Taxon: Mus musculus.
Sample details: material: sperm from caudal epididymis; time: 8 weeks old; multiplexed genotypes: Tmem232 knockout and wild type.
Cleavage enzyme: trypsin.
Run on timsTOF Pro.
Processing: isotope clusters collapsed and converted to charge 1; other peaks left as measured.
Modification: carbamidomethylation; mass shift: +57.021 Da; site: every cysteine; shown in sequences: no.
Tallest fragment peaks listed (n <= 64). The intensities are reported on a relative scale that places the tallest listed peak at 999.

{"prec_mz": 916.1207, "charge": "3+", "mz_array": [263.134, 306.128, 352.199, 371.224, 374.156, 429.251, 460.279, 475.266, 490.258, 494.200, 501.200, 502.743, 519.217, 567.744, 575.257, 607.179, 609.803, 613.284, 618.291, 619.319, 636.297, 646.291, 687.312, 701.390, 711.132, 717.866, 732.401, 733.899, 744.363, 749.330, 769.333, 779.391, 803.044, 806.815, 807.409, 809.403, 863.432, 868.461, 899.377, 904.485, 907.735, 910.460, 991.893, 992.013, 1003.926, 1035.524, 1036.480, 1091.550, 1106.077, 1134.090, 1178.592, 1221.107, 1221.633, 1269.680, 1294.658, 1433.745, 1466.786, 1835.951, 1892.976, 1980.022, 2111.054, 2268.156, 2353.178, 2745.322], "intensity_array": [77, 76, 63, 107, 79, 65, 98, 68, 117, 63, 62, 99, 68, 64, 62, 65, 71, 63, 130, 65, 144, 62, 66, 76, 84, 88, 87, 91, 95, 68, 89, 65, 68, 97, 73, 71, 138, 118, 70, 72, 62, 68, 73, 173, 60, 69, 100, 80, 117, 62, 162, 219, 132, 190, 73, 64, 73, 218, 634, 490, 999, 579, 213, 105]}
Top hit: SAFSSGVMSGTGSALHSVTHLLESVER, probability 90%
Chemical formula: C116H188N34O41S
Monoisotopic mass: 2745.3392 Da
Precursor mass error: +0.4 ppm
Precursor neutral mass: 2745.340 Da
Residues whose order the peaks leave open: S1-A2, G6-V7, T11-H16, S17-L21, L22-E23, S24-R27
Identified fragments:
ion	m/z
y4	490.258
y6	732.401
y11	1269.680
y17	1835.951
y18	1892.976
y19	1980.022
y20	2111.054
y22^2	1134.090
y24^2	1221.107
y25^2	1294.658
y25^3	863.432
b7	636.297
b6-H2O	519.217
b7-H2O	618.291
b8-H2O	749.330
precursor-NH3^3	910.460
internal-THL	352.199